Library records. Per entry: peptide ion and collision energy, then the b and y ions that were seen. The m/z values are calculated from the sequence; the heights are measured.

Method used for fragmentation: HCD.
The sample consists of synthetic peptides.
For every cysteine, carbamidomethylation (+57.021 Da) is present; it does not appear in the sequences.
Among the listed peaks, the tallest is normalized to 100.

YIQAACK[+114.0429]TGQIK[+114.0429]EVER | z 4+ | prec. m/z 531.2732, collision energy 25
- 532.27 = 100 y4
- 615.98 = 39 y14^3+
- 530.94 = 35 b12^3+
- 277.15 = 28 b2
- 525.94 = 24 y11^3+
- 587.31 = 23 y9^2+
- 573.29 = 21 y13^3+
- 387.71 = 17 y5^2+
- 708.38 = 17 y10^2+
- 774.41 = 17 y5
- 536.79 = 14 y8^2+
- 653.67 = 14 y15^3+
- 403.23 = 13 y3
- 444.25 = 13 y6^2+
- 674.84 = 13 b11^2+
- 405.21 = 12 b3
- 573.95 = 12 b13^3+
- 788.40 = 12 y11^2+
- 859.44 = 12 y13^2+
- 823.92 = 10 y12^2+
- 175.12 = 9 y1
- 476.25 = 9 b4
- 547.29 = 8 b5
- 304.16 = 7 y2
- 887.49 = 7 y6
- 860.43 = 6 b13^2+
- 549.61 = 5 y12^3+
- 707.32 = 4 b6
- 508.28 = 3 y7^2+
- 618.30 = 3 b10^2+

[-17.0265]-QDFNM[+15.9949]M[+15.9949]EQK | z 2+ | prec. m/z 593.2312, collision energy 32
- 147.11 = 100 y1
- 635.21 = 46 b5
- 551.25 = 44 y4
- 698.28 = 42 y5
- 812.33 = 35 y6
- 275.17 = 33 y2
- 406.67 = 19 y6^2+
- 488.18 = 18 b4
- 374.13 = 10 b3
- 480.20 = 10 y7^2+
- 404.21 = 9 y3
- 227.07 = 8 b2

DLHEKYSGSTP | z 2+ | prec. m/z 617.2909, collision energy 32
- 116.07 = 100 y1
- 366.18 = 23 b3
- 217.12 = 21 y2
- 495.22 = 17 b4
- 503.24 = 12 y9^2+
- 559.76 = 12 b10^2+
- 1118.51 = 9 b10
- 623.31 = 5 b5
- 1017.46 = 5 b9
- 509.24 = 4 b9^2+
- 786.38 = 4 b6
- 930.43 = 4 b8
- 437.21 = 3 b7^2+
- 868.40 = 3 y8
- 873.41 = 3 b7
- 229.12 = 2 b2
- 465.72 = 2 b8^2+
- 739.36 = 2 y7
- 1005.46 = 1 y9

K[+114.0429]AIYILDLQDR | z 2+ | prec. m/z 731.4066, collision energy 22
- 1035.55 = 100 y8
- 427.27 = 83 b3
- 1148.63 = 68 y9
- 759.40 = 57 y6
- 314.18 = 43 b2
- 872.48 = 41 y7
- 703.41 = 40 b5
- 590.33 = 33 b4
- 646.32 = 33 y5
- 816.50 = 22 b6
- 531.29 = 17 y4
- 931.52 = 14 b7
- 1044.61 = 14 b8
- 175.12 = 9 y1
- 418.20 = 9 y3
- 290.15 = 8 y2
- 1172.67 = 8 b9
- 1219.67 = 7 y10

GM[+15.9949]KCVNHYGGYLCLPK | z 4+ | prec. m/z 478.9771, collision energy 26
- 642.27 = 100 b11^2+
- 517.28 = 96 y4
- 244.17 = 83 y2
- 560.74 = 58 b10^2+
- 357.25 = 26 y3
- 630.36 = 24 y5
- 698.81 = 19 b12^2+
- 259.14 = 13 y4^2+
- 315.69 = 10 y5^2+
- 147.11 = 8 y1
- 205.06 = 7 b2
- 503.72 = 5 b8^2+
- 532.23 = 5 b9^2+
- 778.83 = 4 b13^2+
- 422.18 = 3 b7^2+
- 570.28 = 1 y14^3+
- 793.43 = 1 y6

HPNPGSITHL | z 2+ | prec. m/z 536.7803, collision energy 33
- 724.40 = 100 y7
- 235.12 = 85 b2
- 269.16 = 78 y2
- 804.40 = 38 b8
- 370.21 = 33 y3
- 935.49 = 27 y9
- 471.23 = 22 b9^2+
- 838.44 = 18 y8
- 468.25 = 16 y9^2+
- 362.70 = 13 y7^2+
- 349.16 = 12 b3
- 627.35 = 12 y6
- 703.35 = 11 b7
- 402.70 = 10 b8^2+
- 132.10 = 9 y1
- 590.27 = 8 b6
- 483.29 = 7 y4
- 941.46 = 4 b9
- 419.72 = 2 y8^2+
- 503.24 = 2 b5